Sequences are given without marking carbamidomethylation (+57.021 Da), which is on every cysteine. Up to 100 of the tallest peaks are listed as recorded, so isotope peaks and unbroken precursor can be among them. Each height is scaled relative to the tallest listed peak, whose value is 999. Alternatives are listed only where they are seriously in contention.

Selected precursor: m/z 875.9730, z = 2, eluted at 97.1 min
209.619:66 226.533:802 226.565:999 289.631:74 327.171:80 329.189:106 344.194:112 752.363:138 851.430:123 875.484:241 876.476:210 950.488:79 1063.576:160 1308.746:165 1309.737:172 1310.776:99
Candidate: VGTSPFVLVVESFNQK
Match confidence: 90%
Formula: C81H127N19O24
Calculated monoisotopic mass: 1749.9301 Da
From protein: Transketolase-like pyrimidine-binding domain-containing protein (FOMPIDRAFT_1155393, S8G5V1)
Protein positions: 568-583
Fragment annotation:
  327.171 b4-H2O
  752.363 y6
  851.430 y7
  950.488 y8
  1063.576 y9
  1309.737 y11

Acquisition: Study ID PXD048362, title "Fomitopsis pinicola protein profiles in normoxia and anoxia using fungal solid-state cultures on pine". Source species: Fomitopsis pinicola. Proteins were digested with trypsin. Data acquired on Orbitrap Exploris 480.